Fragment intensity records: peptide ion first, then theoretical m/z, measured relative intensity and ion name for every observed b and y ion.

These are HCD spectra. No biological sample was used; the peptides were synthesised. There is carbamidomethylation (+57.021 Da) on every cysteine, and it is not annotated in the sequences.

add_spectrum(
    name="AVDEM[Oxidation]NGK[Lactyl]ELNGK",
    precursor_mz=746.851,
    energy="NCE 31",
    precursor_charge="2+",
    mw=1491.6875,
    ms2=[(147.11, 20, "y1"), (171.11, 94, "b2"), (204.13, 100, "y2"), (286.14, 58, "b3"), (318.18, 93, "y3"), (409.22, 2, "y7 2+"), (415.18, 15, "b4"), (431.26, 62, "y4"), (466.25, 9, "y8 2+"), (531.72, 1, "b9 2+"), (539.76, 7, "y9 2+"), (560.30, 57, "y5"), (562.22, 17, "b5"), (588.27, 1, "b10 2+"), (604.28, 4, "y10 2+"), (676.26, 3, "b6"), (711.33, 11, "y12 2+"), (733.28, 4, "b7"), (760.42, 12, "y6"), (817.44, 51, "y7"), (931.48, 81, "y8"), (933.40, 3, "b8"), (1062.44, 3, "b9"), (1078.52, 29, "y9"), (1175.52, 2, "b10"), (1207.56, 10, "y10"), (1322.59, 38, "y11")]
)

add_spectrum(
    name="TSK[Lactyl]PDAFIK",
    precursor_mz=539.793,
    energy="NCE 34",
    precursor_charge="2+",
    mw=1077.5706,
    ms2=[(147.11, 44, "y1"), (189.09, 14, "b2"), (260.20, 68, "y2"), (301.15, 25, "b5 2+"), (407.27, 75, "y3"), (410.20, 20, "b7 2+"), (478.30, 87, "y4"), (593.33, 100, "y5"), (601.28, 9, "b5"), (932.47, 20, "b8")]
)

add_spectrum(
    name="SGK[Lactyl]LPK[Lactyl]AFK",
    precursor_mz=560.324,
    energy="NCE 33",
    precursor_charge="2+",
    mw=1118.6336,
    ms2=[(145.06, 3, "b2"), (147.11, 16, "y1"), (294.18, 7, "y2"), (345.18, 85, "b3"), (365.22, 11, "y3"), (458.26, 3, "b4"), (488.30, 4, "y7 2+"), (565.33, 6, "y4"), (662.39, 100, "y5"), (775.47, 42, "y6"), (975.59, 4, "y7"), (1032.61, 2, "y8")]
)

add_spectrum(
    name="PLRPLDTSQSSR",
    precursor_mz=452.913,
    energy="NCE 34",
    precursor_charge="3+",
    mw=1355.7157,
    ms2=[(175.12, 51, "y1"), (184.13, 3, "b3 2+"), (211.14, 13, "b2"), (232.65, 5, "b4 2+"), (262.15, 20, "y2"), (282.64, 1, "y5 2+"), (289.19, 7, "b5 2+"), (346.71, 44, "b6 2+"), (349.18, 94, "y3"), (367.25, 31, "b3"), (397.23, 10, "b7 2+"), (440.75, 2, "b8 2+"), (464.30, 2, "b4"), (477.24, 76, "y4"), (495.75, 3, "y9 2+"), (564.27, 85, "y5"), (573.80, 31, "y10 2+"), (577.38, 14, "b5"), (630.34, 84, "y11 2+"), (665.32, 43, "y6"), (692.41, 100, "b6"), (780.35, 18, "y7"), (793.46, 19, "b7"), (880.49, 8, "b8"), (893.43, 4, "y8"), (990.49, 25, "y9")]
)

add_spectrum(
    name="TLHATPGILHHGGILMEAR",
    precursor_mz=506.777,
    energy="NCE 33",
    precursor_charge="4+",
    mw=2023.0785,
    ms2=[(175.12, 34, "y1"), (215.14, 10, "b2"), (246.16, 52, "y2"), (253.62, 8, "y4 2+"), (262.64, 2, "b5 2+"), (310.17, 3, "y5 2+"), (352.20, 36, "b3"), (375.20, 63, "y3"), (396.22, 2, "b8 2+"), (423.24, 18, "b4"), (492.26, 15, "y9 2+"), (500.94, 3, "y14 3+"), (506.24, 100, "y4"), (524.28, 26, "b5"), (560.79, 4, "y10 2+"), (589.83, 4, "b11 2+"), (617.33, 5, "b18 3+"), (617.33, 5, "y11 2+"), (618.34, 5, "b12 2+"), (619.32, 36, "y5"), (621.34, 3, "b6"), (646.85, 25, "b13 2+"), (678.36, 13, "b7"), (702.38, 4, "y13 2+"), (703.39, 23, "b14 2+"), (750.91, 8, "y14 2+"), (759.93, 4, "b15 2+"), (789.43, 4, "y7"), (791.44, 4, "b8"), (846.45, 20, "y8"), (904.53, 3, "b9"), (983.51, 18, "y9"), (1041.58, 6, "b10")]
)

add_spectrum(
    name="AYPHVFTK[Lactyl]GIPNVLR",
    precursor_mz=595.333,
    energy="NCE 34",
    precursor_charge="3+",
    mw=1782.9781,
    ms2=[(175.12, 10, "y1"), (235.11, 3, "b2"), (288.20, 3, "y2"), (299.69, 14, "y5 2+"), (332.16, 1, "b3"), (356.23, 1, "y6 2+"), (387.27, 3, "y3"), (469.22, 4, "b4"), (501.31, 11, "y4"), (537.27, 1, "b9 2+"), (568.29, 7, "b5"), (598.37, 100, "y5"), (711.45, 3, "y6"), (715.36, 4, "b6"), (726.92, 1, "y12 2+"), (768.47, 14, "y7"), (775.45, 1, "y13 2+"), (816.40, 3, "b7"), (968.59, 2, "y8"), (1016.52, 3, "b8"), (1069.64, 2, "y9"), (1073.54, 19, "b9"), (1186.63, 1, "b10"), (1216.70, 4, "y10"), (1315.77, 3, "y11")]
)

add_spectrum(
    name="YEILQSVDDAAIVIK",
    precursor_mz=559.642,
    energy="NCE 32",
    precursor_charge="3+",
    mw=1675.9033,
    ms2=[(147.11, 19, "y1"), (236.68, 1, "y4 2+"), (260.20, 25, "y2"), (293.11, 52, "b2"), (307.72, 2, "y6 2+"), (359.27, 29, "y3"), (406.20, 57, "b3"), (422.74, 1, "y8 2+"), (472.28, 2, "y9 2+"), (472.35, 19, "y4"), (519.28, 22, "b4"), (543.39, 30, "y5"), (614.42, 25, "y6"), (636.36, 1, "y12 2+"), (647.34, 9, "b5"), (729.45, 31, "y7"), (734.37, 10, "b6"), (833.44, 1, "b7"), (844.48, 100, "y8"), (943.55, 6, "y9"), (948.47, 1, "b8"), (1030.58, 6, "y10"), (1063.49, 1, "b9"), (1205.57, 1, "b11"), (1271.72, 1, "y12"), (1318.65, 1, "b12")]
)

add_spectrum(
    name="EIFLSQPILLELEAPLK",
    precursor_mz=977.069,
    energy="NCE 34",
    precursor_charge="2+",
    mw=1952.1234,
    ms2=[(147.11, 9, "y1"), (243.13, 83, "b2"), (260.20, 3, "y2"), (357.25, 33, "y3"), (390.20, 53, "b3"), (428.29, 26, "y4"), (503.29, 7, "b4"), (557.33, 10, "y5"), (590.32, 3, "b5"), (618.38, 3, "y11 2+"), (670.41, 16, "y6"), (718.38, 2, "b6"), (799.46, 15, "y7"), (912.54, 18, "y8"), (912.55, 18, "y16 2+"), (1025.62, 17, "y9"), (1138.71, 5, "y10"), (1235.76, 100, "y11"), (1363.82, 10, "y12"), (1450.85, 27, "y13"), (1563.94, 6, "y14"), (1711.00, 3, "y15")]
)

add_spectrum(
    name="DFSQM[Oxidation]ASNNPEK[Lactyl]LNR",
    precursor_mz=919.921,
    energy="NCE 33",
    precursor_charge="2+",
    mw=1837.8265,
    ms2=[(175.12, 27, "y1"), (263.10, 23, "b2"), (289.16, 26, "y2"), (350.13, 4, "b3"), (402.25, 26, "y3"), (478.19, 5, "b4"), (602.36, 23, "y4"), (625.23, 4, "b5"), (696.27, 4, "b6"), (731.40, 8, "y5"), (828.46, 100, "y6"), (942.50, 25, "y7"), (1056.54, 30, "y8"), (1143.58, 61, "y9"), (1214.61, 54, "y10"), (1361.65, 10, "y11")]
)

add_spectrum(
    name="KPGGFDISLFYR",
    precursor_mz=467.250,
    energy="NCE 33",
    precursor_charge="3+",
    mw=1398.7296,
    ms2=[(175.12, 27, "y1"), (226.15, 6, "b2"), (243.13, 2, "y3 2+"), (283.18, 2, "b3"), (299.67, 1, "y4 2+"), (301.65, 2, "b6 2+"), (338.18, 30, "y2"), (340.20, 2, "b4"), (485.25, 100, "y3"), (487.27, 11, "b5"), (559.29, 2, "y9 2+"), (598.33, 49, "y4"), (602.29, 77, "b6"), (685.37, 62, "y5"), (715.38, 22, "b7"), (802.41, 15, "b8"), (915.49, 2, "b9")]
)

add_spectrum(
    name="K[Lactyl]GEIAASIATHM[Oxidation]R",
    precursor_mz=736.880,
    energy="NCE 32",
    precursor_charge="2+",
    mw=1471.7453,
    ms2=[(175.12, 58, "y1"), (258.14, 58, "b2"), (322.15, 5, "y2"), (372.69, 1, "y6 2+"), (387.19, 100, "b3"), (416.21, 3, "y7 2+"), (457.25, 2, "b9 2+"), (459.21, 11, "y3"), (500.27, 22, "b4"), (507.78, 1, "b10 2+"), (560.26, 5, "y4"), (571.31, 2, "b5"), (576.31, 1, "b11 2+"), (631.30, 11, "y5"), (636.82, 1, "y12 2+"), (642.35, 4, "b6"), (744.38, 8, "y6"), (831.41, 38, "y7"), (842.46, 8, "b8"), (902.45, 11, "y8"), (973.49, 32, "y9"), (1086.57, 9, "y10"), (1151.61, 4, "b11"), (1215.61, 1, "y11"), (1272.64, 2, "y12")]
)

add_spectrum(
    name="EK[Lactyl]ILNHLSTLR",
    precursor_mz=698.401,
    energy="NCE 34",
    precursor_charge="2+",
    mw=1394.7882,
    ms2=[(175.12, 100, "y1"), (288.20, 23, "y2"), (330.17, 69, "b2"), (533.82, 23, "y9 2+"), (726.43, 48, "y6"), (807.44, 33, "b6"), (840.47, 78, "y7"), (953.55, 100, "y8"), (1066.64, 51, "y9")]
)

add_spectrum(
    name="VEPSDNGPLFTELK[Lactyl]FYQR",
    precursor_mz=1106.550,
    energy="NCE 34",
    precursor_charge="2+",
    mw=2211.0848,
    ms2=[(175.12, 23, "y1"), (229.12, 11, "b2"), (303.18, 14, "y2"), (326.17, 1, "b3"), (466.24, 27, "y3"), (613.31, 40, "y4"), (642.27, 2, "b6"), (757.41, 2, "y11 2+"), (800.40, 2, "b14 2+"), (813.43, 34, "y5"), (926.51, 33, "y6"), (992.49, 18, "y16 2+"), (1055.55, 40, "y7"), (1156.60, 100, "y8"), (1303.67, 69, "y9"), (1416.75, 12, "y10"), (1513.80, 56, "y11"), (1570.83, 47, "y12"), (1684.87, 17, "y13"), (1799.90, 8, "y14"), (1886.93, 5, "y15"), (1983.98, 7, "y16")]
)

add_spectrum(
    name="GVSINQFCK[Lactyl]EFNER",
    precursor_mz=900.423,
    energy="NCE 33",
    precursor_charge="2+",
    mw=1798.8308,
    ms2=[(157.10, 54, "b2"), (175.12, 73, "y1"), (244.13, 100, "b3"), (304.16, 23, "y2"), (418.20, 57, "y3"), (471.26, 6, "b5"), (565.27, 95, "y4"), (599.31, 7, "b6"), (694.32, 100, "y5"), (894.43, 82, "y6")]
)